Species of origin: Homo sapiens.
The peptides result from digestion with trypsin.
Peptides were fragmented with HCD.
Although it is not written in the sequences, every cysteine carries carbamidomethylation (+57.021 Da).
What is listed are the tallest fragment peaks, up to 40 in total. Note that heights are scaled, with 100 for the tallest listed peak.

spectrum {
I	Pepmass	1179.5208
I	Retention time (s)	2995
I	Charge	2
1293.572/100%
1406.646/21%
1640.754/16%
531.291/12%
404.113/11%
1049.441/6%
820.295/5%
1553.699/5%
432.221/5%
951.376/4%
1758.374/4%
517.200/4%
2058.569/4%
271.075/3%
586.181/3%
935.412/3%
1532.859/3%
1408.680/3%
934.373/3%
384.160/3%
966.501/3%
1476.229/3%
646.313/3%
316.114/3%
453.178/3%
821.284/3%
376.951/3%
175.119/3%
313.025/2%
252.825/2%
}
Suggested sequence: AEDCEISFLPFNSSDDVQER
Probability: 99%
Modifications: only the fixed ones | Molecular formula: C99H148N26O39S | Theoretical neutral mass: 2357.0118 Da | Error: +6.5 ppm | Intensity explained: 73% | Backbone bonds with an ion: 11 of 19 | Measured neutral mass: 2357.027 Da | Order taken from the database: A1-D3, C4-I6, P10-F11, S13-D15, Q18-E19
Matched peaks: y1 at 175.119, b3 at 316.114, y3 at 432.221, y4 at 531.291, y5 at 646.313, b8-H2O at 934.373, y8 at 935.412, y9 at 1049.441, y11 at 1293.572, y12 at 1406.646, y13 at 1553.699, y14 at 1640.754